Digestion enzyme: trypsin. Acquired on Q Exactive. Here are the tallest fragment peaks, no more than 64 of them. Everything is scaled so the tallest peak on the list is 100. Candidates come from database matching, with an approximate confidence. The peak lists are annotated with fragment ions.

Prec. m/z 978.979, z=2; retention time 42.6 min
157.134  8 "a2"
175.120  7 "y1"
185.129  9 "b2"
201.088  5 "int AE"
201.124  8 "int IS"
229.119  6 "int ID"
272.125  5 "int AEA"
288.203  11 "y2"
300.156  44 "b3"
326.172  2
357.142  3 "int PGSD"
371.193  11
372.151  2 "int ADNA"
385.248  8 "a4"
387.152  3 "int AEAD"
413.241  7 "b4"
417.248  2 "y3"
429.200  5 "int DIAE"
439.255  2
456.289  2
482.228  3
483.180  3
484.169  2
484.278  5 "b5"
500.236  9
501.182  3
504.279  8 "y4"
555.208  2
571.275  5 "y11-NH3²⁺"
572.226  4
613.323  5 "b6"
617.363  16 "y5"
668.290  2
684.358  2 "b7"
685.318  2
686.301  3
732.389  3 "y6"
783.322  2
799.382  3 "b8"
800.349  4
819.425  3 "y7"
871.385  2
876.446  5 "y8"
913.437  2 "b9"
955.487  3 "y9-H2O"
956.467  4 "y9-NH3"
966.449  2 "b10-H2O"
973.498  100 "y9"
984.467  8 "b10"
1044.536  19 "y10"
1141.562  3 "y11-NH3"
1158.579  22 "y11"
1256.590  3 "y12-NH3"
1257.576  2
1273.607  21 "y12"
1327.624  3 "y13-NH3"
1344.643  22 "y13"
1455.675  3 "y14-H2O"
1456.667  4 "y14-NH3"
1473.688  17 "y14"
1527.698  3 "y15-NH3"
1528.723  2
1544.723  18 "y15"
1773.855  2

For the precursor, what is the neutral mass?
The m/z less the proton mass (1.00728), all multiplied by 2, is 1955.943 Da.

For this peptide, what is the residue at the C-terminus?
R (arginine).

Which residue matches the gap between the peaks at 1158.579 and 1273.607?
The difference is 115.028, which corresponds to aspartate (D), residue mass 115.027.

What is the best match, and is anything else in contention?
AIDIAEADNAPGSDISEIR (high, 99%)

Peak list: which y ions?
y1, y2, y3, y4, y5, y6, y7, y8, y9, y10, y11, y12, y13, y14 and y15.